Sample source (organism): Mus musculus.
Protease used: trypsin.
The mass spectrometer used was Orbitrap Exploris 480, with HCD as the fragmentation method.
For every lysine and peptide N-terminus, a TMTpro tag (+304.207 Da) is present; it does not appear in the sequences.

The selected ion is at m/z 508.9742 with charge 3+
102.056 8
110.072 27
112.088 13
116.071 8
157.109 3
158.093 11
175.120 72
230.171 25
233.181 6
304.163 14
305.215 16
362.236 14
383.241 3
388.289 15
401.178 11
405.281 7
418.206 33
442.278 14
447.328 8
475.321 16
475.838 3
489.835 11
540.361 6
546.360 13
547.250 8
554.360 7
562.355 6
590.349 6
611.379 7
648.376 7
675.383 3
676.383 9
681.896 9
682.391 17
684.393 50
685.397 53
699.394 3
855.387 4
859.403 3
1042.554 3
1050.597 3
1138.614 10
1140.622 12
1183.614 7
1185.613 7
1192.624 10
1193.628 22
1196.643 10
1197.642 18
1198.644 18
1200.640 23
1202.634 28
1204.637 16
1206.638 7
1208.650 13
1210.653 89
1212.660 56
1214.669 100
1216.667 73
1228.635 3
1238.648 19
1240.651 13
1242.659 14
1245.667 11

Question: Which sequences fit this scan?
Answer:
1. GLAKENER, confident, 99%

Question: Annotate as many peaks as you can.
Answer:
  102.056 imm. E
  112.088 imm. R-NH3
  157.109 y1-H2O
  158.093 y1-NH3
  175.120 y1
  304.163 y2
  305.215 tag ion
  362.236 b1
  401.178 y3-NH3
  418.206 y3
  447.328 a2
  475.321 b2
  489.835 b4^2+
  546.360 b3
  547.250 y4
  554.360 b5^2+
  611.379 b6^2+
  1050.597 y6